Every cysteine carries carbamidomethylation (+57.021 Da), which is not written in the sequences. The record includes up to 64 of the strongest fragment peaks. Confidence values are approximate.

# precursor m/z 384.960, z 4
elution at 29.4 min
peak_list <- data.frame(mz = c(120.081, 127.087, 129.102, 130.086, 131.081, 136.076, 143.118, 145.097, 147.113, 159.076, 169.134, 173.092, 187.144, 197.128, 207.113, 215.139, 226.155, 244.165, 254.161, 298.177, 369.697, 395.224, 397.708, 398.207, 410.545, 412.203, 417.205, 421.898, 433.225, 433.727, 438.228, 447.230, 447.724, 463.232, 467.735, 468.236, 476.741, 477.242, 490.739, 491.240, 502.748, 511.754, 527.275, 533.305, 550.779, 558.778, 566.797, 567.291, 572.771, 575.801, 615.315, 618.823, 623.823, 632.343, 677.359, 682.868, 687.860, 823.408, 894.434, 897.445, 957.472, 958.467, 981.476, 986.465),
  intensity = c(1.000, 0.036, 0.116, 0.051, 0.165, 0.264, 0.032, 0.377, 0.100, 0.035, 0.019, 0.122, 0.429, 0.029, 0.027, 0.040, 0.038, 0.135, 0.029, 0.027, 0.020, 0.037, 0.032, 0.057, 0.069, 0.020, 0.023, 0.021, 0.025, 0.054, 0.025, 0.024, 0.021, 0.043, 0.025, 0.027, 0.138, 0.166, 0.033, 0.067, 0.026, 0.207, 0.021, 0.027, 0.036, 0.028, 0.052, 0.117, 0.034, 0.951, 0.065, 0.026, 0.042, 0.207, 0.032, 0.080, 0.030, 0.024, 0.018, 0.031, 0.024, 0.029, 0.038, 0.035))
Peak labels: 147.113 -> y1, 533.305 -> y4, 677.359 -> y6, 897.445 -> y8, 527.275 -> y9²⁺, 575.801 -> y10²⁺, 632.343 -> y11²⁺, 421.898 -> y11³⁺, 682.868 -> y12²⁺, 173.092 -> b2, 129.102 -> y1-H2O, 130.086 -> y1-NH3, 412.203 -> y7-NH3²⁺, 566.797 -> y10-H2O²⁺, 567.291 -> y10-NH3²⁺, 145.097 -> a2, 187.144 -> internal TL-CO, 197.128 -> internal TL-H2O, 215.139 -> internal TL, 254.161 -> internal PR, 136.076 -> imm. Y
Assignment: TATLPRGYGSTREK, 0.99
Formula: C65H109N21O22; Theoretical neutral mass: 1535.8056 Da; Cleavages seen: 8 of 13; Observed mass: 1535.811 Da

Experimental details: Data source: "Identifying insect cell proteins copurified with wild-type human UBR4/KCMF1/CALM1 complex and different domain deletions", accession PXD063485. The sample under study is from Trichoplusia ni. Conditions of this sample: strain: High Five cells; material: purified recombinant human UBR4/KCMF1/CALM1 complex with copurified insect proteins; extract: HisTrap affinity and size-exclusion purification. Peptides were generated by digestion with trypsin. Mass spectrometer Orbitrap Exploris 480, fragmentation HCD.